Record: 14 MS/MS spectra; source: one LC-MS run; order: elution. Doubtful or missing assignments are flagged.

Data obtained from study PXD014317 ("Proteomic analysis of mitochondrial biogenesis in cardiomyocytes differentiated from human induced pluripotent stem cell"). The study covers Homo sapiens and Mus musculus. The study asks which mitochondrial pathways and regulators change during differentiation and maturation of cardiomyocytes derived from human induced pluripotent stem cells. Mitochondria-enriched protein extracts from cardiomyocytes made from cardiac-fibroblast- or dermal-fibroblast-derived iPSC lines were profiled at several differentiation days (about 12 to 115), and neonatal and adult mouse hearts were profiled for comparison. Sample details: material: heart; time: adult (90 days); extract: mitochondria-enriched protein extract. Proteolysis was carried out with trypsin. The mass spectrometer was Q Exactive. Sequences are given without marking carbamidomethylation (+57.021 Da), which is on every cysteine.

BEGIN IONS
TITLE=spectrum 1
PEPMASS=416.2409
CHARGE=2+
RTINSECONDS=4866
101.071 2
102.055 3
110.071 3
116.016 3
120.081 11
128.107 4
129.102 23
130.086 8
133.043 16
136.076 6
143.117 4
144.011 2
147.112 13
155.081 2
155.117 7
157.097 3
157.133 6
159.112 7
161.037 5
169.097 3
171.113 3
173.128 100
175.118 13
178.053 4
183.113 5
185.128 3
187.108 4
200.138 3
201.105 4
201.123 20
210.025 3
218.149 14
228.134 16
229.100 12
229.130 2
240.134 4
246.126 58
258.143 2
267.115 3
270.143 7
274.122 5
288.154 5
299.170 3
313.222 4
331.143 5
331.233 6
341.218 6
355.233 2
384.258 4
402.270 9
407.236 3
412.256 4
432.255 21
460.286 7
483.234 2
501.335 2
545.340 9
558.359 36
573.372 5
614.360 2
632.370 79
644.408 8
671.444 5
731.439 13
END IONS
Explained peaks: 246.13: a_2 | 558.36: y_6 | 129.10: y_1-H2O | 201.12: y_2-NH3 | 228.13: GVA internal | 133.04: a_1 | 218.15: y_2 | 147.11: y_1 | 402.27: y_4 | 130.09: y_1-NH3 | 341.22: LGVA internal | 331.23: y_3 | 671.44: y_7 | 274.12: b_2 | 331.14: b_3 | 384.26: y_4-H2O | 313.22: y_3-H2O | 200.14: y_2-H2O | 407.24: parent-H2O++ | 355.23: VALA internal | 501.34: y_5 | 483.23: b_5-H2O
Rank 1: CLGVALAK (confidence 0.99)
Formula: C36H66N10O10S
Bonds covered: 7 of 7
Order not shown by the fragments: none
Another precursor seems to contribute: VSALSVVR (2+), giving 175.12: y_1 | 187.11: b_2 | 258.14: b_3 | 460.29: y_4 | 573.37: y_5 | 644.41: y_6 | 731.44: y_7

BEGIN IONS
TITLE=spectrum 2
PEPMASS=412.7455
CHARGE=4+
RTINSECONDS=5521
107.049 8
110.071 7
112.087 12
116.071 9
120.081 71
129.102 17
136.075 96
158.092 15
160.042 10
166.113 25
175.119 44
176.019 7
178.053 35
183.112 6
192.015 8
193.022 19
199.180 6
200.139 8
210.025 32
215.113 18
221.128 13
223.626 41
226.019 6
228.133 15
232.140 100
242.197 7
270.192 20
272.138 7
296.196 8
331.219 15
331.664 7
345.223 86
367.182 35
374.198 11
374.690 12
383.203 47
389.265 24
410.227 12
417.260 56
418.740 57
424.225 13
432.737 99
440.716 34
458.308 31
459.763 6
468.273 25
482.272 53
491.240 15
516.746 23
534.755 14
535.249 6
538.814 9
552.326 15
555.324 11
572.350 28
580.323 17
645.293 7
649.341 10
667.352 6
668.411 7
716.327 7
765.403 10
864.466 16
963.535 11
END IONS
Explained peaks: 232.14: y_2 | 432.74: b_8++ | 345.22: y_3 | 482.27: b_9++ | 383.20: b_7++ | 175.12: y_1 | 458.31: y_4 | 572.35: y_5 | 215.11: y_2-NH3 | 864.47: b_8 | 158.09: y_1-NH3 | 228.13: VQ internal | 424.23: b_8-NH3++ | 112.09: imm(R-NH3) | 374.69: b_7-NH3++ | 963.54: b_9 | 374.20: b_7-H2O++ | 555.32: y_5-NH3 | 765.40: b_7 | 538.81: b_10++ | 200.14: b_2 | 110.07: imm(H) | 668.41: y_6-NH3 | 183.11: b_2-NH3
Rank 1: KAVQHSNVVINLIGR (confidence 0.99)
Formula: C72H126N24O20
Bonds covered: 9 of 14
Species: Mus musculus
Order not shown by the fragments: K1-A2, V3-N7

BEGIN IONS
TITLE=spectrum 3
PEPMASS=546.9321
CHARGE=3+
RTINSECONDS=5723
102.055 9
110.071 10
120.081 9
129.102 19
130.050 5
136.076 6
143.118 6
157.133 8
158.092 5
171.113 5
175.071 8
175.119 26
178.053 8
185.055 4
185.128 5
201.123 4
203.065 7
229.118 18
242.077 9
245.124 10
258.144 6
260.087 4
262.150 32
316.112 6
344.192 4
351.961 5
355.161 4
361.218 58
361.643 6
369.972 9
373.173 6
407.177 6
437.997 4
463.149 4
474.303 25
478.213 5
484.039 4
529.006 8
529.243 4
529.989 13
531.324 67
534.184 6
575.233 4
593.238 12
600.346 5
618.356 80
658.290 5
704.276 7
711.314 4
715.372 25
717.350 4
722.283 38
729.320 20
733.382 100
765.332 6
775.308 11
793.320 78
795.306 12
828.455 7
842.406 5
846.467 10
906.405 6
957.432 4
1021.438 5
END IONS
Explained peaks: 733.38: y_7 | 618.36: y_6 | 793.32: b_7 | 531.32: y_5 | 361.22: y_3 | 722.28: b_6 | 262.15: y_2 | 175.12: y_1 | 474.30: y_4 | 715.37: y_7-H2O | 729.32: b_7-CH4SO | 229.12: LD internal | 593.24: b_5 | 775.31: b_7-H2O | 245.12: y_2-NH3 | 846.47: y_8 | 242.08: DSG-H2O internal | 102.06: imm(E) | 157.13: AL-CO internal | 175.07: DS-CO internal | 828.46: y_8-H2O | 704.28: b_6-H2O | 203.07: DS internal | 258.14: SGL internal | 373.17: LDSG internal | 361.64: b_6++ | 906.41: b_8 | 407.18: b_3 | 143.12: GL-CO internal | 316.11: ADE internal | 158.09: y_1-NH3 | 1021.44: b_9 | 842.41: b_8-CH4SO | 600.35: y_6-H2O | 478.21: b_4 | 171.11: GL internal | 185.13: AL internal | 201.12: LD-CO internal | 529.24: b_5-CH4SO | 463.15: M(+15.99)ADE internal | 185.06: DS-H2O internal | 260.09: DSG internal | 344.19: y_3-NH3 | 575.23: b_5-H2O | 957.43: b_9-CH4SO
Rank 1: KMM(+15.99)ADEALDSGLVSR (confidence 0.60); alternatively KM(+15.99)MADEALDSGLVSR (confidence 0.40)
The site of the modification is ambiguous.
Species: Mus musculus

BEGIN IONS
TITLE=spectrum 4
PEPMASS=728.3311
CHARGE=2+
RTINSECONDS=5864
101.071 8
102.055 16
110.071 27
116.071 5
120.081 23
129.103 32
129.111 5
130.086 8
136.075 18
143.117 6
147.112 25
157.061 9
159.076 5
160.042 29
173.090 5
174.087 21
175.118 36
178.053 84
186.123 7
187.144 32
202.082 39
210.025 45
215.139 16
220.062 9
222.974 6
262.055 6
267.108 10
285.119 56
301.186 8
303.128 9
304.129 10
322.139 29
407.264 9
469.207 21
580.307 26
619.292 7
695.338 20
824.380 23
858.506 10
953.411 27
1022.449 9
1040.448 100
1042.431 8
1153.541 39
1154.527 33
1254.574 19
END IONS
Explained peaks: 1040.45: y_8 | 285.12: b_3-H2O | 202.08: b_2 | 1153.54: y_9 | 175.12: y_1 | 187.14: TL-CO internal | 953.41: y_7 | 580.31: y_4 | 824.38: y_6 | 174.09: a_2 | 695.34: y_5 | 1254.57: y_10 | 136.08: imm(Y) | 215.14: TL internal | 102.06: imm(E) | 303.13: b_3 | 1022.45: y_8-H2O | 619.29: y_10-NH3++
Rank 1: NSTLSEEDYIER (confidence 0.99)
Formula: C60H94N16O26
Bonds covered: 8 of 11
Species: Mus musculus
Order not shown by the fragments: N1-S2, Y9-E11

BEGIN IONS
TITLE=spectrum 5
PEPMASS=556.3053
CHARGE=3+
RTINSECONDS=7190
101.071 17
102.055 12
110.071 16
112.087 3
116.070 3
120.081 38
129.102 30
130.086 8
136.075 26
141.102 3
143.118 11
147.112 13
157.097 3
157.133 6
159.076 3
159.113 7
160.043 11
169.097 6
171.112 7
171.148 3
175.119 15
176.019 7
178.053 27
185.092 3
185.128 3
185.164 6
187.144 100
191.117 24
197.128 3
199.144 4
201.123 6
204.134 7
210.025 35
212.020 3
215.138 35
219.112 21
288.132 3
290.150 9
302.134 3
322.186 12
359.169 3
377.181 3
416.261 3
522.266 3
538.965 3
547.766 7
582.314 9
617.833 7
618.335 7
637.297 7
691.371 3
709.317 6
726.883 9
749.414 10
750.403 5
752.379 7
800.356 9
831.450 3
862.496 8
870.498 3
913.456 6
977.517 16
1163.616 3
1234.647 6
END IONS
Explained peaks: 187.14: a_2 | 120.08: imm(F) | 215.14: b_2 | 129.10: y_1-H2O | 191.12: AF-CO internal | 219.11: AF internal | 977.52: y_9 | 147.11: y_1 | 749.41: y_7 | 290.15: AFA internal | 582.31: y_11++ | 726.88: y_14++ | 862.50: y_8 | 130.09: y_1-NH3 | 618.34: y_12++ iso1 | 617.83: y_12++ | 752.38: b_15-NH3++ | 204.13: y_2 | 157.13: LA-CO internal | 1234.65: y_12 | 691.37: y_13++ | 185.13: LA internal | 377.18: AFAS internal | 197.13: b_2-H2O | 302.13: SVD internal | 159.08: AS internal | 1163.62: y_11
Rank 1: TLAFASVDLTNKTTGK (confidence 0.99)
Formula: C73H123N19O25
Bonds covered: 9 of 15
Species: Mus musculus
Order not shown by the fragments: T1-L2, S6-V7, T10-T14

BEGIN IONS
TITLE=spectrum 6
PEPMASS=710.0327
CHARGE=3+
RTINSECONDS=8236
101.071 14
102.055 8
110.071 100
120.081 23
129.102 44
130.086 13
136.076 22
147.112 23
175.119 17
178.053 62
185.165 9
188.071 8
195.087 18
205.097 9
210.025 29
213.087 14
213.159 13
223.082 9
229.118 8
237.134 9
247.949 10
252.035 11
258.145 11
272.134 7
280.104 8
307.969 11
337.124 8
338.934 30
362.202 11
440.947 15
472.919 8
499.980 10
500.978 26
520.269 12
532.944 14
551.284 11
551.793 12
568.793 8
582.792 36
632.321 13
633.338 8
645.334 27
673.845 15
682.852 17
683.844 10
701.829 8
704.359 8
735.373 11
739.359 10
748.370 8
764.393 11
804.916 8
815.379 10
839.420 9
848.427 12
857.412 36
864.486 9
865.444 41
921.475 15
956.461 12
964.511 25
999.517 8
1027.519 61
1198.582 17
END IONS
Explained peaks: 110.07: imm(H) | 1027.52: b_9 | 129.10: y_1-H2O | 865.44: y_8 | 582.79: b_10++ | 857.41: b_7 | 645.33: b_5 | 964.51: y_9 | 147.11: y_1 | 136.08: imm(Y) | 682.85: b_12++ | 673.85: b_12-H2O++ | 213.09: PD internal | 101.07: imm(Q) | 130.09: y_1-NH3 | 632.32: b_11++ | 520.27: y_5 | 848.43: b_15++ | 258.15: y_2-NH3 | 362.20: y_3 | 551.28: y_10++ | 764.39: y_7 | 739.36: b_13-H2O++ | 237.13: HV internal | 748.37: b_13++ | 999.52: a_9 | 704.36: parent-NH3+++ | 804.92: b_14++ | 272.13: b_2
Rank 1: RDYPLPDVAHVTMLSASQK (confidence 0.99)
Formula: C93H150N26O29S
Bonds covered: 12 of 18
Species: Mus musculus
Order not shown by the fragments: R1-D2, Y3-L5, P6-D7, V8-A9, S17-Q18

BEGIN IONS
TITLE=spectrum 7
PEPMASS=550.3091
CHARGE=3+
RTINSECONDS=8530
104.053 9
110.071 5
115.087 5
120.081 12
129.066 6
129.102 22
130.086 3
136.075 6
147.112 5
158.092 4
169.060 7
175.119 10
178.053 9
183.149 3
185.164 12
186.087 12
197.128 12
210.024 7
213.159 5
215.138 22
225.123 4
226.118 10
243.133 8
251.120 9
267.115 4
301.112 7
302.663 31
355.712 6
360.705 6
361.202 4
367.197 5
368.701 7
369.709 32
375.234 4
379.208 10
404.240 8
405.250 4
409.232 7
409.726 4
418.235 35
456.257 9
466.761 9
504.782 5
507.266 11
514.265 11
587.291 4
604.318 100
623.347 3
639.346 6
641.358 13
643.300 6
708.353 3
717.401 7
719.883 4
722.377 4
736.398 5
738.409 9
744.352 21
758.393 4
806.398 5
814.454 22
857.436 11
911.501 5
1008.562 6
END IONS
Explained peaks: 604.32: y_5 | 418.24: b_8++ | 369.71: b_7++ | 302.66: y_5++ | 814.45: y_7 | 641.36: b_6 | 197.13: VP internal | 186.09: b_2 | 120.08: imm(F) | 507.27: y_4 | 379.21: y_3 | 226.12: PQ internal | 175.12: y_1 | 738.41: b_7 | 466.76: b_9++ | 456.26: y_8++ | 301.11: b_3 | 169.06: b_2-NH3 | 409.23: b_8-H2O++ | 717.40: y_6 | 1008.56: y_9 | 360.71: b_7-H2O++ | 911.50: y_8 | 504.78: y_9++ | 409.73: b_8-NH3++ | 587.29: y_5-NH3 | 158.09: a_2 | 405.25: PPPL internal | 623.35: b_6-H2O
Rank 1: GQDIKVPPPLPQFGR (confidence 0.99)
Formula: C76H121N21O20
Bonds covered: 10 of 14
Species: Mus musculus
Order not shown by the fragments: G1-Q2, I4-V6, F13-G14

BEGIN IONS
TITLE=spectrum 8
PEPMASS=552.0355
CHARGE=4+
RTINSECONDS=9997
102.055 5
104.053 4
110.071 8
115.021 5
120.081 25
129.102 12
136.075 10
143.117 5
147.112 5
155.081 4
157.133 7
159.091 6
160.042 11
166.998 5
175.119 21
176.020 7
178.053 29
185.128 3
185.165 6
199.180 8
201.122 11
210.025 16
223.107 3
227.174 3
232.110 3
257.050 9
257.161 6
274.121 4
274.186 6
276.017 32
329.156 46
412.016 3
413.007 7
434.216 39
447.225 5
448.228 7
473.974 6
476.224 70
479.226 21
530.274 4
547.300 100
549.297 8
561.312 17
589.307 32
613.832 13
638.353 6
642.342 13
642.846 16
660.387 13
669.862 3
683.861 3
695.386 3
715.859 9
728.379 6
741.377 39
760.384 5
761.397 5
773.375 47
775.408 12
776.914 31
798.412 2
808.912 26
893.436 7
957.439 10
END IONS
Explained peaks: 547.30: y_4 | 476.22: b_4 | 773.38: b_14++ | 329.16: b_3 | 434.22: y_3 | 589.31: b_5 | 776.91: y_14-CH4SO++ | 808.91: y_14++ | 120.08: imm(F) | 175.12: y_1 | 561.31: a_5 | 642.85: b_12++ iso1 | 642.34: b_12++ | 613.83: b_11++ | 660.39: y_5 | 775.41: y_6 | 715.86: b_13++ | 199.18: IL-CO internal | 448.23: a_4 | 257.16: y_2-NH3 | 274.19: y_2 | 760.38: y_13++ | 104.05: imm(M) | 155.08: PG internal | 530.27: y_4-NH3 | 274.12: LC internal | 227.17: IL internal
Rank 1: RGDFIPGLRVDGM(+15.99)DILCVR (confidence 0.99)
Formula: C94H157N29O28S2
Bonds covered: 12 of 18
Order not shown by the fragments: R1-D3, G7-D11

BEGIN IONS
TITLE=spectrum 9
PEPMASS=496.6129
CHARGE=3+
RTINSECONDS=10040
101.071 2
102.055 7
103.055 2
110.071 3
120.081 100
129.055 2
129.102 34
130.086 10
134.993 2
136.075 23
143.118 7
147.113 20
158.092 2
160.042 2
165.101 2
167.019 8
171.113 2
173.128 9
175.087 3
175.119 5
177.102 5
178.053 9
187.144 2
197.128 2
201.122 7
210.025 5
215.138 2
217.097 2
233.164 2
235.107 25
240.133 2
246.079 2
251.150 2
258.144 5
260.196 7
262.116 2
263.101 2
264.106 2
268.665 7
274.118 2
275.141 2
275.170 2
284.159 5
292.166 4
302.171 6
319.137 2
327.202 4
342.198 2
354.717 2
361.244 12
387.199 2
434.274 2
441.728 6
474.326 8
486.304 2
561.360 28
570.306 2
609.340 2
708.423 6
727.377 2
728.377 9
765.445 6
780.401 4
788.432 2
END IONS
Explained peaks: 120.08: imm(F) | 129.10: y_1-H2O | 561.36: y_5 | 235.11: FS internal | 136.08: imm(Y) | 147.11: y_1 | 361.24: y_3 | 130.09: y_1-NH3 | 173.13: SI-CO internal | 474.33: y_4 | 143.12: GI-CO internal | 201.12: SI internal | 260.20: y_2 | 765.45: y_7 | 302.17: SIT internal | 708.42: y_6 | 284.16: SIT-H2O internal | 292.17: b_2 | 780.40: b_7 | 171.11: GI internal | 187.14: IT-CO internal | 609.34: b_5 | 262.12: FN internal | 215.14: IT internal | 197.13: IT-H2O internal | 217.10: FS-H2O internal | 275.14: b_2-NH3 | 319.14: FNG internal | 354.72: y_6++
Rank 1: YKGIFNGFSITLK (confidence 0.99)
Formula: C72H110N16O18
Bonds covered: 9 of 12
Species: Mus musculus
Order not shown by the fragments: Y1-K2, G3-F5

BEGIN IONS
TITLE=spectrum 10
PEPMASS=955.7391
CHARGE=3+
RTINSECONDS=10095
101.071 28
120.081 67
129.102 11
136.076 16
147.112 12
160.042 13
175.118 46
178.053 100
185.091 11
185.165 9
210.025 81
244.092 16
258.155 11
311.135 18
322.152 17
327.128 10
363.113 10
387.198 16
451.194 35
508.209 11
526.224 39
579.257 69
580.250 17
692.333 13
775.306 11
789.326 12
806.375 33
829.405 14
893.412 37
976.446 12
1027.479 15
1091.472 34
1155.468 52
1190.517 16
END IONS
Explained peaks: 579.26: y_4 | 120.08: imm(F) | 1155.47: y_9 | 175.12: y_1 | 526.22: b_5-H2O | 893.41: y_7 | 451.19: y_3 | 1091.47: y_9-CH4SO | 806.38: y_6 | 101.07: imm(Q) | 311.14: b_3-H2O | 322.15: y_2 | 244.09: NE internal | 387.20: y_3-CH4SO | 692.33: y_5 | 976.45: y_8-CH4SO | 258.16: y_2-CH4SO | 775.31: b_7 | 363.11: CAM internal
Rank 1: EAQNTCAMLTTFNEVDM(+15.99)SNIQEM(+15.99)R (confidence 0.90)
Formula: C114H185N33O45S4
Bonds covered: 9 of 23
Species: Mus musculus
Order not shown by the fragments: E1-A7, M8-V15, D16-M17

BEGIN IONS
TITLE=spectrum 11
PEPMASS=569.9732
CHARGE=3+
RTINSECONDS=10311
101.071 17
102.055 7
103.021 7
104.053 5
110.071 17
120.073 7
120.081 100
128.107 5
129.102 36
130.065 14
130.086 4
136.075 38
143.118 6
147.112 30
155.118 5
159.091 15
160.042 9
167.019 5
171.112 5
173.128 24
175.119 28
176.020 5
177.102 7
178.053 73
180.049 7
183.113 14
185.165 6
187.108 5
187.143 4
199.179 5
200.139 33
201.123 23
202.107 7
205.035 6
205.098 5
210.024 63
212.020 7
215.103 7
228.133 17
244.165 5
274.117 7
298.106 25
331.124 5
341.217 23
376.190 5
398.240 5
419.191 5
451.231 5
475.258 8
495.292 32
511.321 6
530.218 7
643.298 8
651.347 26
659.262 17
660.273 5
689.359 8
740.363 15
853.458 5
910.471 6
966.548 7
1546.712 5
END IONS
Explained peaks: 129.10: y_1-H2O | 495.29: y_5 | 147.11: y_1 | 341.22: y_3 | 101.07: imm(Q) | 475.26: y_9-NH3++ | 643.30: b_6 | 966.55: y_9 | 530.22: b_5 | 398.24: y_4 | 853.46: y_8 | 244.17: y_2 | 331.12: b_3 | 171.11: y_3++ | 104.05: imm(M) | 130.09: y_1-NH3
Rank 1: SQDAQLVLLNMPGPPK (confidence 0.99)
Formula: C75H126N20O23S
Bonds covered: 10 of 15
Order not shown by the fragments: S1-D3, A4-Q5, L9-M11

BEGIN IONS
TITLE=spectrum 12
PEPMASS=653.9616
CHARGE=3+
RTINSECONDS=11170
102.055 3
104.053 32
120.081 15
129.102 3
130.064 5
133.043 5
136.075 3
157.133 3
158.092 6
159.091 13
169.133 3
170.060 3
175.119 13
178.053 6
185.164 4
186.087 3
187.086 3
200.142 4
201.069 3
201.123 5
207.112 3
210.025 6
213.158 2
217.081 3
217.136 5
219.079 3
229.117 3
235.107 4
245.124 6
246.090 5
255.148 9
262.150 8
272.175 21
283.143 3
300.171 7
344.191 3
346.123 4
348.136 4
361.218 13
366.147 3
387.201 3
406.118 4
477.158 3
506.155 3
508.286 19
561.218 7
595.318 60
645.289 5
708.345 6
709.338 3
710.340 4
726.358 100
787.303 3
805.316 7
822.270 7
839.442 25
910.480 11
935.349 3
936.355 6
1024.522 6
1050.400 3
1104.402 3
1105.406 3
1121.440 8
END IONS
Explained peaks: 726.36: y_6 | 595.32: y_5 | 104.05: imm(M) | 839.44: y_7 | 272.18: a_2 | 508.29: y_4 | 120.08: imm(F) | 361.22: y_3 | 159.09: imm(W) | 175.12: y_1 | 910.48: y_8 | 1121.44: b_9 | 262.15: y_2 | 805.32: b_6 | 300.17: b_2 | 158.09: y_1-NH3 | 245.12: y_2-NH3 | 936.36: b_7 | 708.35: y_6-H2O | 1024.52: y_9 | 133.04: imm(C(cam)) | 201.12: LS internal | 246.09: MN internal | 645.29: b_5 | 346.12: SEE internal | 348.14: MSF-H2O internal | 406.12: CMN internal | 235.11: SF internal | 217.08: SE internal | 219.08: MS internal | 366.15: MSF internal | 344.19: y_3-NH3 | 207.11: SF-CO internal | 477.16: CMNA internal | 102.06: imm(E) | 387.20: b_3 | 186.09: NA internal | 1050.40: b_8 | 787.30: b_6-H2O | 1105.41: b_9-NH3 iso1 | 1104.40: b_9-NH3 | 201.07: MS-H2O internal | 506.16: SEEC internal | 709.34: y_6-NH3
Rank 1: WLSEECMNAIMSFVSR (confidence 0.99)
Formula: C84H130N22O26S3
Bonds covered: 13 of 15
Species: Mus musculus
Order not shown by the fragments: W1-L2

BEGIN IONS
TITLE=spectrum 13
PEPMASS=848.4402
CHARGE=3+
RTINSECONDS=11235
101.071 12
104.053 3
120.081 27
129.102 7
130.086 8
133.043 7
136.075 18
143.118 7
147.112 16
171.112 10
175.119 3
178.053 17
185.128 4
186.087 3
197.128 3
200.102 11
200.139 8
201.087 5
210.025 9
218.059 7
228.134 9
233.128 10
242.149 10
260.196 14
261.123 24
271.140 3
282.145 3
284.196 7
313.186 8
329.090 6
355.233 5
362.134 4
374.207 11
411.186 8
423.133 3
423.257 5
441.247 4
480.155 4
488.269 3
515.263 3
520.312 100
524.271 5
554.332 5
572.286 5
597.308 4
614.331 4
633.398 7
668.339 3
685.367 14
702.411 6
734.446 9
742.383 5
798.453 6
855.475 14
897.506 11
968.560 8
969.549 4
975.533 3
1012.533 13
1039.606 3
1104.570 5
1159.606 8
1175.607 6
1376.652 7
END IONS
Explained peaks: 520.31: y_4 | 120.08: imm(F) | 261.12: PY internal | 136.08: imm(Y) | 147.11: y_1 | 260.20: y_2 | 685.37: b_7 | 855.48: b_9 | 1012.53: y_8 | 101.07: imm(Q) | 897.51: y_7 | 200.10: AQ internal | 374.21: IPY internal | 171.11: b_2 | 242.15: GIA internal | 233.13: PY-CO internal | 734.45: y_6 | 1159.61: y_9 | 313.19: LAQ internal | 130.09: y_1-NH3 | 968.56: b_10 | 129.10: y_1-H2O | 1376.65: y_11 | 633.40: y_5 | 133.04: imm(C(cam)) | 218.06: GC internal | 143.12: a_2 | 284.20: b_3 | 798.45: b_8 | 554.33: b_6 | 355.23: b_4 | 423.26: y_3 | 185.13: IA internal | 480.16: GCFD internal | 423.13: CFD internal | 104.05: imm(M) | 271.14: AAQ internal | 668.34: b_7-NH3 | 186.09: QG internal
Rank 1: IGIAAQMLGLAQGCFDYTIPYIK (confidence 0.99)
Formula: C117H183N27O32S2
Bonds covered: 18 of 22
Order not shown by the fragments: I1-G2, A5-Q6, A11-Q12, G13-C14

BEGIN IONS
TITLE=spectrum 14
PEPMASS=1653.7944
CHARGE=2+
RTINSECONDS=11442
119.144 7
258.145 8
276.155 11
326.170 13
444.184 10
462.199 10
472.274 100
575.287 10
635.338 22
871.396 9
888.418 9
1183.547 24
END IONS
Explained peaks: 472.27: y_4 | 1183.55: y_10 | 635.34: y_5 | 326.17: PVE internal | 276.16: y_2 | 575.29: b_6 | 444.18: b_5-H2O | 462.20: b_5 | 888.42: b_9 | 871.40: b_9-NH3 | 258.15: y_2-H2O
Rank 1: AFAGDIANQLATDAVQIFGGYGFNTEYPVEK (confidence 0.60)